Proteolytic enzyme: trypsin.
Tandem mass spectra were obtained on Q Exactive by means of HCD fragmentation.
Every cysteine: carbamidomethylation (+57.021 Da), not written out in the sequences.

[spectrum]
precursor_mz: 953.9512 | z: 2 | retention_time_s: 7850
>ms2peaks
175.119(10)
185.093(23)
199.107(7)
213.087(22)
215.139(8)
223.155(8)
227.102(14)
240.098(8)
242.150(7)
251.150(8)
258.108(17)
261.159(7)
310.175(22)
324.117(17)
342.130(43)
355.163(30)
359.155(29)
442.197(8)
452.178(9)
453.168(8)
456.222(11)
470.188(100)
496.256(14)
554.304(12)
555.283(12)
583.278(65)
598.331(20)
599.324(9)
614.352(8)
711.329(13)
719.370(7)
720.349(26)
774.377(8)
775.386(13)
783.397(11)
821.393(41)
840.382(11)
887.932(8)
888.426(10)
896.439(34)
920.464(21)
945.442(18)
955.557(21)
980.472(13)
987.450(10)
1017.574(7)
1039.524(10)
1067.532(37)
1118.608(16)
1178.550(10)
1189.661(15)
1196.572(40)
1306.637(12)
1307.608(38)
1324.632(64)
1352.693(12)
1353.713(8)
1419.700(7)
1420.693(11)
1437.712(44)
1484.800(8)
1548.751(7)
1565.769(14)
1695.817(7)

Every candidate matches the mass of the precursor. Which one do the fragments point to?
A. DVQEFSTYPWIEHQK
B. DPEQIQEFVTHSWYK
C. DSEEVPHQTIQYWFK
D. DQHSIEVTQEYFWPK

Candidate B, DPEQIQEFVTHSWYK. Tally of matched b and y ions: 1 for A, 20 for B, 1 for C and 1 for D.

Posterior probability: 99%
Annotated peaks: 185.093 a2, 199.107 int PE-CO, 213.087 b2, 227.102 int PE, 240.098 int EQ-H2O, 242.150 int QI, 258.108 int EQ, 310.175 y2, 324.117 b3-H2O, 342.130 b3, 355.163 int PEQ, 442.197 a4, 452.178 b4-H2O, 453.168 b4-NH3, 470.188 b4, 496.256 y3, 583.278 b5, 711.329 b6, 719.370 y11^2, 720.349 y5, 774.377 y12-H2O^2, 783.397 y12^2, 821.393 y6, 840.382 b7, 887.932 y14-NH3^2, 888.426 y14-NH3^2 M+1, 896.439 y14^2, 920.464 y7, 945.442 p-NH3^2, 987.450 b8, 1067.532 y8, 1178.550 y9-H2O, 1196.572 y9, 1306.637 y10-H2O, 1307.608 b11-NH3, 1324.632 b11, 1419.700 y11-H2O, 1420.693 y11-NH3, 1437.712 y11, 1548.751 y12-NH3, 1565.769 y12